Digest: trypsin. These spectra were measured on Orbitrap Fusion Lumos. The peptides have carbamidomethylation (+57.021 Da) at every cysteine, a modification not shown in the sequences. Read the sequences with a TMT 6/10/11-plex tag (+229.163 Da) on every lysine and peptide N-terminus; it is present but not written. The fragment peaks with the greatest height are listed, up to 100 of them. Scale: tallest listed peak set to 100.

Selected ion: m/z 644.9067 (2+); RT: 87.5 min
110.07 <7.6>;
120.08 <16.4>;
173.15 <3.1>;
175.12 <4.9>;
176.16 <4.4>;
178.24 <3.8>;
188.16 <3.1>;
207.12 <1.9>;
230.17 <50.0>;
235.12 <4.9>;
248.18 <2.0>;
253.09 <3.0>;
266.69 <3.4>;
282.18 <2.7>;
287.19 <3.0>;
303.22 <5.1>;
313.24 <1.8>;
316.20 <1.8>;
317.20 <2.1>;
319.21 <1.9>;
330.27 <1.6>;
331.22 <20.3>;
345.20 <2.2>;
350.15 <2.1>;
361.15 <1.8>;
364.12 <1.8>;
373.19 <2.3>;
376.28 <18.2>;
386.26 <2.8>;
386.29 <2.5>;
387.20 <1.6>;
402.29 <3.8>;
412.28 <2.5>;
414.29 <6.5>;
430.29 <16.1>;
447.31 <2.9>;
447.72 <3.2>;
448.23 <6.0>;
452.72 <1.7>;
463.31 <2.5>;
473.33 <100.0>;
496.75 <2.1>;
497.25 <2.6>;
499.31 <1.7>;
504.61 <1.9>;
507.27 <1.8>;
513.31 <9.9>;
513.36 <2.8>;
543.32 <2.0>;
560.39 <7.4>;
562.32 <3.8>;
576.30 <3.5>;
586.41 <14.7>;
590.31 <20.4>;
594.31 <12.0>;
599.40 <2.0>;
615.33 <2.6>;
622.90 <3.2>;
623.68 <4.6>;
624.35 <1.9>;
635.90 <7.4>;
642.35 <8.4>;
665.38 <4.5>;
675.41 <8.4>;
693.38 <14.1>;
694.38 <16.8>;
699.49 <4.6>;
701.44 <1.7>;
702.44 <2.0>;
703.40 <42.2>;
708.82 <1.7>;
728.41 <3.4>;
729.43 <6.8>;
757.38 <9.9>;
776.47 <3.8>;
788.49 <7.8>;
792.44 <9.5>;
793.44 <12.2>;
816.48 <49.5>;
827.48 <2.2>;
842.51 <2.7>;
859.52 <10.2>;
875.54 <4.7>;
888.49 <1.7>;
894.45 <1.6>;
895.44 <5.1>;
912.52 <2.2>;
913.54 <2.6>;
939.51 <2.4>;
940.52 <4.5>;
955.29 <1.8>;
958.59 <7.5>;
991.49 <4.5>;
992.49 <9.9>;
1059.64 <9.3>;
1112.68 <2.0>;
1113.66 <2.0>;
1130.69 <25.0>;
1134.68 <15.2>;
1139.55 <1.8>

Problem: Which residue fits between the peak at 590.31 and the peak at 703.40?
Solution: The two peaks differ by 113.09; this matches leucine or isoleucine (L/I), residue mass 113.08.

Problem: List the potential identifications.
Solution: TVCLIPK
Match probability: 99%

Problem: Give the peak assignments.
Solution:
- 473.33: y2
- 230.17: intact tag
- 816.48: b5
- 703.40: b4
- 590.31: b3
- 331.22: b1
- 376.28: y1
- 430.29: b2
- 586.41: y3
- 859.52: y5
- 675.41: a4
- 788.49: a5
- 958.59: y6
- 635.90: precursor-H2O 2+
- 303.22: a1
- 699.49: y4
- 562.32: a3
- 402.29: a2
- 913.54: b6
- 412.28: b2-H2O
- 373.19: internal VCL
- 387.20: internal CLI
Looks chimeric with: NYSVVFPHDEPLAGR [z=3] - y1 175.12, b2 507.27, y5 513.31, b3 594.31, y6 642.35, b4 693.38, y7 757.38, b5 792.44, y8 894.45, b6 939.51, y9 991.49